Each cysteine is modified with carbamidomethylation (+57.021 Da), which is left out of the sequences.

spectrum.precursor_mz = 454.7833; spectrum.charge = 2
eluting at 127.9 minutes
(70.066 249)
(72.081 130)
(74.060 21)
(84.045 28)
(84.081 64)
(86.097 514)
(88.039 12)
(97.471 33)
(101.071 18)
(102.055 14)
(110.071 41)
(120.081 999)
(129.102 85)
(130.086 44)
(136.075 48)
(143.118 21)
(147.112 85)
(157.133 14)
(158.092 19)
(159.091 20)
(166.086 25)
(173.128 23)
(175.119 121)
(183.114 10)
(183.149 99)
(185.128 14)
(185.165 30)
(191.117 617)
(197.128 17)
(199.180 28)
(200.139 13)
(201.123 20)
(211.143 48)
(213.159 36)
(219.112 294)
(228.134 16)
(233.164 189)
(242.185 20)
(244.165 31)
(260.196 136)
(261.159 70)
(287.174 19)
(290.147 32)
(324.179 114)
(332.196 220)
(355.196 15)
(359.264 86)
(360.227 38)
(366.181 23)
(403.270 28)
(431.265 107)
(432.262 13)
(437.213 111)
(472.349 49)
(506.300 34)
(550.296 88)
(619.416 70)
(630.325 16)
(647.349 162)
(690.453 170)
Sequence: AFAFIVLK
Posterior probability: 0.99
Next best: n/a
Mods: none; Error: -1.2 ppm; Cleavages seen: 6 of 7; From protein: Acetyl-coenzyme A synthetase 2-like, mitochondrial (Acss1, Q99NB1); Species: Mus musculus; Peptide ends: one end was not made by the enzyme; Order taken from the database: A1-F2
What each peak is: y1 (147.112); y2 (260.196); y3 (359.264); y4 (472.349); y5 (619.416); y6 (690.453); b2 (219.112); b3 (290.147); b4 (437.213); b5 (550.296); y1-H2O (129.102); y1-NH3 (130.086); y2-H2O (242.185); a2 (191.117); int IV-CO (185.165); int IV (213.159); int FI-CO (233.164); int FI (261.159); int AFI (332.196); int FIV (360.227); int FAF (366.181); int AFIV (431.265); immonium V (72.081); immonium K-NH3 (84.081); immonium L/I (86.097); immonium F (120.081)

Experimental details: Species sampled: Mus musculus. Conditions of this sample: genotype: wild type. The protein sample was treated with trypsin for digestion. Fragmentation: HCD; instrument: Q Exactive Plus.